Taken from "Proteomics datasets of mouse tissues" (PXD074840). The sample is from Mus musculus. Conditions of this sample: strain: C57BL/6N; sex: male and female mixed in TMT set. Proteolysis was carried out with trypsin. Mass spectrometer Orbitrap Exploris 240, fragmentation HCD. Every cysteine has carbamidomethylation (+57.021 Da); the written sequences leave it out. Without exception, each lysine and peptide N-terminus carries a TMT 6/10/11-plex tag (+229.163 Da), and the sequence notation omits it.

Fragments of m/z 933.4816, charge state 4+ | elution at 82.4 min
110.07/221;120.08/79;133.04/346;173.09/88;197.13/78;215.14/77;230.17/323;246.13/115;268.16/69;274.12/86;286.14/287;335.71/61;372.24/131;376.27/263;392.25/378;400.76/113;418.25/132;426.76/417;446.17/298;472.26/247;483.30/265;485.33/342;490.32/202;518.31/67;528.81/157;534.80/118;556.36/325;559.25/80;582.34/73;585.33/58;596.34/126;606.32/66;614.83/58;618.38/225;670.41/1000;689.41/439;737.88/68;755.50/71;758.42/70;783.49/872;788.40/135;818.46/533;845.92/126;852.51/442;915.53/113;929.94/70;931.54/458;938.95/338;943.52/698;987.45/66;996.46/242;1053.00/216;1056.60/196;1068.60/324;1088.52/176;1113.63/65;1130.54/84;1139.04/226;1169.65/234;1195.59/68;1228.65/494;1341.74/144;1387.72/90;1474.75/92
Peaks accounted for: 110.07 is H immonium, 133.04 is C(cam) immonium, 173.09 is TA internal, 197.13 is IT-18 internal, 215.14 is IT internal, 230.17 is intact tag, 246.13 is LC-28 internal, 274.12 is LC internal, 286.14 is IGD internal, 372.24 is b2, 376.27 is y1, 446.17 is CIGD internal, 485.33 is b3, 490.32 is y2, 534.80 is y7^2+, 556.36 is b4, 585.33 is y8^2+, 618.38 is y3, 670.41 is b5, 689.41 is y4, 737.88 is y11^2+, 755.50 is a6, 783.49 is b6, 788.40 is y12^2+, 818.46 is y5, 845.92 is y13^2+, 915.53 is a7, 929.94 is y15-18^2+, 931.54 is y6, 938.95 is y15^2+, 943.52 is b7, 987.45 is y16-18^2+, 996.46 is y16^2+, 1053.00 is y17^2+, 1056.60 is b8, 1068.60 is y7, 1088.52 is y18^2+, 1113.63 is b9, 1139.04 is y19^2+, 1169.65 is y8, 1195.59 is y20^2+, 1228.65 is b10, 1341.74 is b11, 1387.72 is y10, 1474.75 is y11
Possible identities:
  AAIANLCIGDLITAIDGEDTSSMTHLEAQNK 99%
PTMs: only the fixed ones; Chemical formula: C152[13C]8H266N40[15N]2O55S2; Calculated monoisotopic mass: 3729.8959 Da; Mass error: +0.4 ppm; Share of listed intensity explained: 79%; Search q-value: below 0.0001; From protein: PDZ and LIM domain protein 1 (Pdlim1, O70400); Protein positions: 39-69; Order taken from the database: A1-A2, G17-E18, S22-M23